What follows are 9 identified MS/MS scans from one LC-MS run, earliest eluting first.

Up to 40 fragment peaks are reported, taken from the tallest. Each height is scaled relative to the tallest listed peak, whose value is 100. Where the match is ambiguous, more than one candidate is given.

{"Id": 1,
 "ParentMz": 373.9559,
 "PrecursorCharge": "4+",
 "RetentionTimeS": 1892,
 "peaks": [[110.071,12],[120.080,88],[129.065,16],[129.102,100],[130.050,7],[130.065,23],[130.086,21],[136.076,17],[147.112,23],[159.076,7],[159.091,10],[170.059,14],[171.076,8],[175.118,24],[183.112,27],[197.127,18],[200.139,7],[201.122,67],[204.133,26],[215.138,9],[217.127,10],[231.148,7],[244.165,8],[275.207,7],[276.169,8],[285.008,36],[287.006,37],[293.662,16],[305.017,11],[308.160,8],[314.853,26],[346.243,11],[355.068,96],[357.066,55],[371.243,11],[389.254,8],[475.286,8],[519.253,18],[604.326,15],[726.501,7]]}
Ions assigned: 120.08 Imm-F, 129.10 y1-H2O, 130.09 y1-NH3, 147.11 y1, 275.21 y2, 276.17 b2, 293.66 y5-H2O 2+, 346.24 y3, 371.24 b3-H2O, 389.25 b3, 475.29 y4, 604.33 y5
Possible sequences:
1) KFLEEQIEEAKK via the M+1 peak [99%]
Chemical formula: C67H110N16O22
From protein: Isocitrate dehydrogenase [NADP] (idh, A0A0K2G8E9)
Location: 235-246

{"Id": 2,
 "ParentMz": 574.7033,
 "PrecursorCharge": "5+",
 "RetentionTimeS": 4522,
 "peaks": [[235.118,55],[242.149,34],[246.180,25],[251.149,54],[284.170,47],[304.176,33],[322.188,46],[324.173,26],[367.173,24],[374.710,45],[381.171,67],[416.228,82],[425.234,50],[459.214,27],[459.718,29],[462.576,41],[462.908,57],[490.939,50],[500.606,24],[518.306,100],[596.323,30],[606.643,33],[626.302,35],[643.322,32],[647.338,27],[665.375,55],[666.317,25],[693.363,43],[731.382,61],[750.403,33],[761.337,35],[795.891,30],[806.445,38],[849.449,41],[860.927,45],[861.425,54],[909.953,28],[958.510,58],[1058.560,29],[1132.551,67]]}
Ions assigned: 246.18 y2, 251.15 b2, 304.18 b3-H2O, 322.19 b3, 374.71 b7-H2O 2+, 425.23 b8-H2O 2+, 518.31 b5, 606.64 y18 3+, 665.38 b6, 731.38 y7, 849.45 b8-H2O, 860.93 y17 2+, 861.43 y17 2+ 13C, 958.51 y10
Possible sequences:
1) HLAPVFTTLAPPDGWAHVGAVGAGHYVK via the M+1 peak [90%]
Chemical formula: C135H198N36O34
From protein: 6-phosphogluconate dehydrogenase (Decarboxylating) (gnd, A0A0K2GAZ1)
Location: 144-171

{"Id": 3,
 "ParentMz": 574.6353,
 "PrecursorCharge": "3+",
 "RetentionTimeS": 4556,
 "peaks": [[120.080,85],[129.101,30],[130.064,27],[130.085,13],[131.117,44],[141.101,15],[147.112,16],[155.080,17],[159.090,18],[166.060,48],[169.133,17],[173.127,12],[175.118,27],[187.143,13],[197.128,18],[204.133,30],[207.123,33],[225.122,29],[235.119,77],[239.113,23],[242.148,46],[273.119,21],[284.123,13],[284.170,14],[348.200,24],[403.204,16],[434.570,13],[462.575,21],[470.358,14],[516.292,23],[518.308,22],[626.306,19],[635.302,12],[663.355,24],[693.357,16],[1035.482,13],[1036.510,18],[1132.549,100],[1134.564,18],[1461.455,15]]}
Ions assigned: 120.08 Imm-F, 159.09 Imm-W, 175.12 y1, 225.12 b2-NH3, 242.15 b2, 284.12 internal PGE, 348.20 internal LPH, 403.20 y3, 516.29 y4, 626.31 y10-H2O 2+, 635.30 y10 2+, 663.36 y5, 1035.48 y8, 1132.55 y9
Possible sequences:
1) LQLPHPGEWFINNR via the M+1 peak [99%]
Chemical formula: C80H117N23O20
From protein: 6-phosphogluconolactonase (NITMOv2_0099, A0A0K2GJN2)
Location: 345-358

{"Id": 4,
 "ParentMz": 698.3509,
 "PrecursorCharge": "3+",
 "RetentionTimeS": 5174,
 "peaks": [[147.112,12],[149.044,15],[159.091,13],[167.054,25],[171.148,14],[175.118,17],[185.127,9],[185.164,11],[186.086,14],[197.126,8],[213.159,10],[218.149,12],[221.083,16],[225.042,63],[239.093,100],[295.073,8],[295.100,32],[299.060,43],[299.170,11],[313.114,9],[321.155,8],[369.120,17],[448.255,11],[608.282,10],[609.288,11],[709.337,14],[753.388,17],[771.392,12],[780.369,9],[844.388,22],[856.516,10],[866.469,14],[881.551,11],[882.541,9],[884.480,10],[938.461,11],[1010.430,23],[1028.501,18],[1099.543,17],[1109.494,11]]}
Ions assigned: 147.11 y1, 218.15 y2, 448.26 y4, 608.28 y5, 609.29 y5 13C, 709.34 y6, 753.39 b10-H2O, 771.39 b10, 780.37 y7, 866.47 b11-H2O, 884.48 b11, 1010.43 y9, 1109.49 y10
Possible sequences:
1) AGTGLGSAGVIVVDDATC[Carbamidomethyl]MVAK via the M+1 peak [90%]
Chemical formula: C87H150N24O31S2
From protein: NADH-quinone oxidoreductase, subunit F (nuoF, A0A0K2GHL7)
Location: 311-332

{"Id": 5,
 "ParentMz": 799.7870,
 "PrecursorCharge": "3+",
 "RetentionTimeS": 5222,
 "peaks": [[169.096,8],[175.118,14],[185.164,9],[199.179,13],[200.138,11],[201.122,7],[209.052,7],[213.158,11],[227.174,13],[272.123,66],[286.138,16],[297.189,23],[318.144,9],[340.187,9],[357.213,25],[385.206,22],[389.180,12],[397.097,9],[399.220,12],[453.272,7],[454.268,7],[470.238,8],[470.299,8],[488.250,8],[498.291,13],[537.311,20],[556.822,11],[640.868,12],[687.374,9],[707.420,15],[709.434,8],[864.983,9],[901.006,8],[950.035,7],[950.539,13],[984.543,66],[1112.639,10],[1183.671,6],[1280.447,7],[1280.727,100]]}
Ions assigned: 169.10 internal PA, 175.12 y1, 185.16 internal IV-CO, 199.18 internal LI-CO, 200.14 internal AK, 201.12 internal TV, 213.16 internal IV, 227.17 internal LI, 272.12 b3, 286.14 internal GDL, 297.19 internal PAK, 357.21 a4, 385.21 b4, 399.22 internal GDLI, 470.30 a5, 498.29 b5, 556.82 y10 2+, 640.87 y12 2+, 687.37 y6, 864.98 y16 2+, 950.04 y18 2+, 950.54 y18 2+ 13C, 984.54 y9, 1112.64 y10, 1183.67 y11, 1280.73 y12
Possible sequences:
1) VGDLIVAFSTIPAKPTVGENVLR via the M+1 peak [90%]
Chemical formula: C109H182N28O32
From protein: YtkA-like domain-containing protein (NITMOv2_2910, A0A0K2GED3)
Location: 64-86

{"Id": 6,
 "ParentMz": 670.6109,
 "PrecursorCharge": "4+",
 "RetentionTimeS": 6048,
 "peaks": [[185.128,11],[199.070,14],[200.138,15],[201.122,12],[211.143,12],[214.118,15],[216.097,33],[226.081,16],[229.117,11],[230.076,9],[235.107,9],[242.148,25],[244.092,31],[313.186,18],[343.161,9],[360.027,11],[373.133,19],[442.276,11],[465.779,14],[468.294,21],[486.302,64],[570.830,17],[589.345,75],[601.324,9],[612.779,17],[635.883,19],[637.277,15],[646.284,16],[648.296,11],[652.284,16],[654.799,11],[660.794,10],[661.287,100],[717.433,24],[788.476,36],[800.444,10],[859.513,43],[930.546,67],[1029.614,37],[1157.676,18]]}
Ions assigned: 185.13 internal LA, 200.14 internal AK, 201.12 internal DL-CO, 214.12 internal VN, 216.10 a2, 226.08 b2-H2O, 229.12 internal DL, 230.08 internal ND, 242.15 internal LQ, 244.09 b2, 313.19 internal ALQ, 343.16 internal NDL, 373.13 b3, 465.78 y9 2+, 570.83 y11-NH3 2+, 589.35 y5, 612.78 b10 2+, 635.88 y12 2+, 648.30 b5, 717.43 y6, 788.48 y7, 859.51 y8, 930.55 y9, 1029.61 y10, 1157.68 y11
Possible sequences:
1) NEEFKTFVNDLALQVAAAKPAFVR via the M+1 peak [99%]
Chemical formula: C123H192N32O35
From protein: Elongation factor Ts (tsf, A0A0K2GC36)
Location: 87-110

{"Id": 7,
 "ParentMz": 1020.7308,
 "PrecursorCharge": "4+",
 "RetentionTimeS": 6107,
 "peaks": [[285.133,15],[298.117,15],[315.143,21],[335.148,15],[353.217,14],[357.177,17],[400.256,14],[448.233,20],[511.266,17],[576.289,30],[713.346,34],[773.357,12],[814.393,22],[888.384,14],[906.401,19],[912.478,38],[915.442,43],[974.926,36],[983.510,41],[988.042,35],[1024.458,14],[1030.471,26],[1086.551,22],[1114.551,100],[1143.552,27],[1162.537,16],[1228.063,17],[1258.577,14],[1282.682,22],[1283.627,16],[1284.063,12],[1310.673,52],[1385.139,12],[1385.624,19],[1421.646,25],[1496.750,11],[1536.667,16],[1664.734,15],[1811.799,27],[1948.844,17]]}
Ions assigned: 285.13 internal HF, 315.14 internal WQ, 335.15 y2, 357.18 y5 2+, 448.23 y3, 511.27 internal PVWQ, 576.29 y4, 713.35 y5, 814.39 y6, 906.40 y14 2+, 912.48 b8, 915.44 y7, 974.93 y15 2+, 983.51 b9, 1024.46 y16 2+, 1030.47 y8, 1086.55 a10, 1114.55 b10, 1143.55 y9, 1162.54 y18 2+, 1228.06 y19 2+, 1258.58 y10, 1282.68 a12, 1310.67 b12, 1385.14 y21 2+, 1421.65 y11, 1496.75 b13, 1536.67 y12, 1664.73 y13, 1811.80 y14, 1948.84 y15
Possible sequences:
1) LLN[Deamidated]GREIDAMPVWQMYLVHFQDYDLDTTHQIC[Carbamidomethyl]R via the M+1 peak [90%]
Chemical formula: C181H272N48O54S3
From protein: Putative Nitrite oxidoreductase, alpha subunit (NITMOv2_4538, A0A0K2GJY5)
Location: 471-503

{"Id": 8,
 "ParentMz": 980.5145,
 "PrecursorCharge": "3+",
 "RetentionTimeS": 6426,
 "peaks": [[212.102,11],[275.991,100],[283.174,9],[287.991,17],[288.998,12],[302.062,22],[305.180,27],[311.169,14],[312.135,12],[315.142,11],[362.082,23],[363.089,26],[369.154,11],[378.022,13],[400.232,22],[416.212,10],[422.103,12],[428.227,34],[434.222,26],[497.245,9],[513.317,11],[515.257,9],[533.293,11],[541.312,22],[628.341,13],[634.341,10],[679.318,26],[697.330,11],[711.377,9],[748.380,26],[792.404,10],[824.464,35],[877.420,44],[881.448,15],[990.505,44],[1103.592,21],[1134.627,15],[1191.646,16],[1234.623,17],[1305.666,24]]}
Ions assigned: 212.10 internal PGG, 305.18 y3, 311.17 internal VPGG, 315.14 internal AGW, 400.23 a4, 416.21 y4-H2O, 428.23 b4, 434.22 y4, 513.32 a5, 533.29 y5, 541.31 b5, 628.34 b6, 634.34 y6, 748.38 y7, 824.46 b8, 877.42 y8, 990.51 y9, 1103.59 y10, 1134.63 b12, 1191.65 b13, 1234.62 y11, 1305.67 y12
Possible sequences:
1) LAGWISPVPGGVGPMTIAMLLENTVESAK via the M+1 peak [99%]
Chemical formula: C132H216N32O39S2
From protein: Bifunctional protein FolD (folD, A0A0K2G8C4)
Location: 252-280

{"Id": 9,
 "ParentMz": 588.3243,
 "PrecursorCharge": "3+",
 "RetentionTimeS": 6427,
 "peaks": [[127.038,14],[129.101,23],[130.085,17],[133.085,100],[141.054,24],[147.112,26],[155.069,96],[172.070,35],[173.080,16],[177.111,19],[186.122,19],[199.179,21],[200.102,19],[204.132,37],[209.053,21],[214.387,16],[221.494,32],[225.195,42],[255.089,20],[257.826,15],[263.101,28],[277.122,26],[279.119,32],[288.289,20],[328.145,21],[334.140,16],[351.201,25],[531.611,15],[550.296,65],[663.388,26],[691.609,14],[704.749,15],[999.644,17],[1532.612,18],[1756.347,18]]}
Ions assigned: 129.10 y1-H2O, 130.09 y1-NH3, 147.11 y1, 172.07 b2, 186.12 y2-H2O, 200.10 internal GAA, 204.13 y2, 351.20 y3, 550.30 y6
Possible sequences:
1) GNVLDM[Oxidation]AIGVIIGAAFGK via the M+1 peak [90%]
Chemical formula: C79H132N20O23S
From protein: Large-conductance mechanosensitive channel (mscL, A0A0K2G702)
Location: 12-29

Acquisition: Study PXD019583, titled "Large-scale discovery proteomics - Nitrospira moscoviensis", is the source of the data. Sample origin: Nitrospira moscoviensis. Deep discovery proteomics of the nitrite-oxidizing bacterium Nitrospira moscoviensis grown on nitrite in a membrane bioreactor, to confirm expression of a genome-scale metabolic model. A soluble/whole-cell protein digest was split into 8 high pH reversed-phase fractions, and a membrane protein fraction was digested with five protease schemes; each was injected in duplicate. Conditions of this sample: run type: fraction series; strain: M-1; genome: NZ_CP011801.1; material: cells; medium: NOB mineral salts medium with nitrite; setting: membrane bioreactor, steady state; extract: soluble protein fraction, high pH reversed-phase fractionated; fraction: high pH fraction 8. For digestion, trypsin was used. Instrument: Q Exactive.